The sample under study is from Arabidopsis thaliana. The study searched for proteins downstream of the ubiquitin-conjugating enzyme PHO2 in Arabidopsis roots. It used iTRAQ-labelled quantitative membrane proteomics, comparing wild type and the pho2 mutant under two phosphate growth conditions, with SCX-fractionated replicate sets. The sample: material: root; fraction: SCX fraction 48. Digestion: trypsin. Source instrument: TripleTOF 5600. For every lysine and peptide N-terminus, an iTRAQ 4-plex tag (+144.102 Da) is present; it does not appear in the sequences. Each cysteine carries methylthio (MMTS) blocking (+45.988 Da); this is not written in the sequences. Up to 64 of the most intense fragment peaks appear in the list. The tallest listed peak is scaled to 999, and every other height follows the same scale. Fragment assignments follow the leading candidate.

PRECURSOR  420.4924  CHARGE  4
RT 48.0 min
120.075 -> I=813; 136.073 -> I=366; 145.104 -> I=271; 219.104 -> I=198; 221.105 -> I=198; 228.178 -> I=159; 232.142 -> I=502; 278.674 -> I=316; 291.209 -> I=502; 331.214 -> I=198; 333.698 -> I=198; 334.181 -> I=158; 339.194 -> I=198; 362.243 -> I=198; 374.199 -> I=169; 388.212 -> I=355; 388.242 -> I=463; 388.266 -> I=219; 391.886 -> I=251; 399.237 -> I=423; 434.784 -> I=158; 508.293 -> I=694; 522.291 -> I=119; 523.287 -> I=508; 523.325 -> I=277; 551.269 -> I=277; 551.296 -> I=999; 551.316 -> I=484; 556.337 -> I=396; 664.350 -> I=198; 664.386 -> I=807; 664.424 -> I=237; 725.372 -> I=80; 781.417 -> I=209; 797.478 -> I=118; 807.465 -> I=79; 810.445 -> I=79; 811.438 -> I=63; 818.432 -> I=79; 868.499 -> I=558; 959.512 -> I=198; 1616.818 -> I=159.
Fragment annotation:
mz,ion
136.073,immonium Y
232.142,b1
278.674,y4++
331.214,b2
334.181,y5-NH3++
339.194,y8+++
399.237,y6++
508.293,y8++
551.296,b4
556.337,y4
664.386,b5
797.478,y6
811.438,b6
868.499,y7
Best hit: SVGYLFAIQHGAK - 0.99
Theoretical neutral mass: 1677.9446 Da; Bonds covered: 7 of 12; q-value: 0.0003; Precursor neutral mass: 1677.940 Da